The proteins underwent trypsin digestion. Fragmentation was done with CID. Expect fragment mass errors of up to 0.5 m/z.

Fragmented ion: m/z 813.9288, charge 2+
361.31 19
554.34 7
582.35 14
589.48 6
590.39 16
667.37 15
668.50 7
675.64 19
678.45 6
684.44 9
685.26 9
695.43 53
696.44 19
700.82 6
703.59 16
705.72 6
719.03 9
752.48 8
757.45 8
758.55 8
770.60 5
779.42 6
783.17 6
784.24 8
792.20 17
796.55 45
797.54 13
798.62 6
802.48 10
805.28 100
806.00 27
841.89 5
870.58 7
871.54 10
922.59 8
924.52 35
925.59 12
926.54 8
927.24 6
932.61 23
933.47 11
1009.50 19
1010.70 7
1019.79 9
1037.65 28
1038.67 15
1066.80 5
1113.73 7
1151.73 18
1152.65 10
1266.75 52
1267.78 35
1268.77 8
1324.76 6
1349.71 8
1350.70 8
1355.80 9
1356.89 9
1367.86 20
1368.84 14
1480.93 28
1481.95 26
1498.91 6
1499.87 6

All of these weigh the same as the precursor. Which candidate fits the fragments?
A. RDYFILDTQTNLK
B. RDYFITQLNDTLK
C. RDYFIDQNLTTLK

RDYFITQLNDTLK, labeled B. Totals of matched b and y ions: 9 for A, 16 for B and 10 for C.

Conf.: near certain, 99%
Fragment ions:
361.31  y3
554.34  a4
582.35  b4
590.39  y5
667.37  a5
678.45  b5-NH3
684.44  b11++
695.43  b5
696.44  b5 isotope
703.59  y6
779.42  b6-NH3
796.55  b6
797.54  b6 isotope
805.28  p-H2O++
924.52  b7
925.59  b7 isotope
932.61  y8
933.47  y8 isotope
1037.65  b8
1038.67  b8 isotope
1151.73  b9
1152.65  b9 isotope
1266.75  b10
1267.78  b10 isotope
1349.71  b11-H2O
1355.80  y11
1356.89  y11 isotope
1367.86  b11
1368.84  b11 isotope
1480.93  b12
1481.95  b12 isotope